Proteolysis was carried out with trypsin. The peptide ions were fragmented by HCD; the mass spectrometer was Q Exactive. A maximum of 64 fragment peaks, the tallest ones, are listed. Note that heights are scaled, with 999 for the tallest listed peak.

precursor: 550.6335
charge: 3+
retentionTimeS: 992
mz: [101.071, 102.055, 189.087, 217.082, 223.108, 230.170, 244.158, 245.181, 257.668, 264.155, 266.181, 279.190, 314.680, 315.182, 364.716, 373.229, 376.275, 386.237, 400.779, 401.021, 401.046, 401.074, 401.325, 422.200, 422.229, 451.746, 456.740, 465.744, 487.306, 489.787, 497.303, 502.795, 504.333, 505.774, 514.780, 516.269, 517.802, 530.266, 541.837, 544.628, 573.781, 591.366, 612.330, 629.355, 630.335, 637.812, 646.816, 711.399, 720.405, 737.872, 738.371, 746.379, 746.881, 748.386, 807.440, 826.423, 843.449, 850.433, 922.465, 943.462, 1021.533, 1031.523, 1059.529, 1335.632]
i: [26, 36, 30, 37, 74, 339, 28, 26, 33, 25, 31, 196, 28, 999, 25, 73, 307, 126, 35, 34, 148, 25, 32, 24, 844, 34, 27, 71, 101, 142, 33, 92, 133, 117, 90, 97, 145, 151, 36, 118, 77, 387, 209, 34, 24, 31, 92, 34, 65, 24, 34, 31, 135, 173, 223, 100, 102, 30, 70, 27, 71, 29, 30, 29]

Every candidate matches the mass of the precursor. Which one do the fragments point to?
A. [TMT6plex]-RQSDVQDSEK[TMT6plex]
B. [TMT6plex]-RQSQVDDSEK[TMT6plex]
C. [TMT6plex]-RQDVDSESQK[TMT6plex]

C
Matched b and y ions by option: 3 for A, 3 for B and 18 for C.

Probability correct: 0.99
Labelled peaks: {"101.07": "Imm-Q", "102.06": "Imm-E", "189.09": "internal SE-CO", "217.08": "internal SE", "230.17": "tag ion", "244.16": "y2-NH3++", "257.67": "b2++", "315.18": "b3++", "364.72": "b4++", "376.28": "y1", "422.23": "b5++", "456.74": "b6-H2O++", "465.74": "b6++", "487.31": "y2-NH3", "497.30": "b2-NH3", "504.33": "y2", "530.27": "b7++", "544.63": "parent-H2O+++", "573.78": "b8++", "591.37": "y3", "612.33": "b3-NH3", "629.36": "b3", "637.81": "b9++", "711.40": "b4-NH3", "720.41": "y4", "807.44": "y5", "826.42": "b5-NH3", "843.45": "b5", "922.47": "y6", "1021.53": "y7", "1031.52": "a7", "1059.53": "b7"}